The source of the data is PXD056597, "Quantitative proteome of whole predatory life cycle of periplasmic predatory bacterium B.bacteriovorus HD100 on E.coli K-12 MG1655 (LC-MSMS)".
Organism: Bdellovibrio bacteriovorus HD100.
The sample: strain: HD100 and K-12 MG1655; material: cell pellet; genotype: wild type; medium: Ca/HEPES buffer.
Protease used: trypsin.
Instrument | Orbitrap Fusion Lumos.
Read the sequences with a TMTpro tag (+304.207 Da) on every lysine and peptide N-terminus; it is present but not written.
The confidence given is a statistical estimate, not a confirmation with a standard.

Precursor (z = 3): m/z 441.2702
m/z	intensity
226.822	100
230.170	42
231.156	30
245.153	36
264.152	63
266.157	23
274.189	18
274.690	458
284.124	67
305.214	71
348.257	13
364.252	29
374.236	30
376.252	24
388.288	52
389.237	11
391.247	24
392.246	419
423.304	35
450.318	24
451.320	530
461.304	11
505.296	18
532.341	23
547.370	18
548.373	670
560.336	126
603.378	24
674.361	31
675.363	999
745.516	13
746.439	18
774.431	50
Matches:
1) SPADVPK (probable)
Elemental formula: C47[13C]14H102N10[15N]4O17
Calculated monoisotopic mass: 1320.7898 Da
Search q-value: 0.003
Protein's organism: Bdellovibrio bacteriovorus
Fragment ions: 274.69 y2^2, 284.12 int(PAD), 305.21 whole tag, 364.25 a1, 392.25 b1, 451.32 y1, 461.30 a2, 532.34 a3, 548.37 y2, 560.34 b3, 675.36 b4, 746.44 a5, 774.43 b5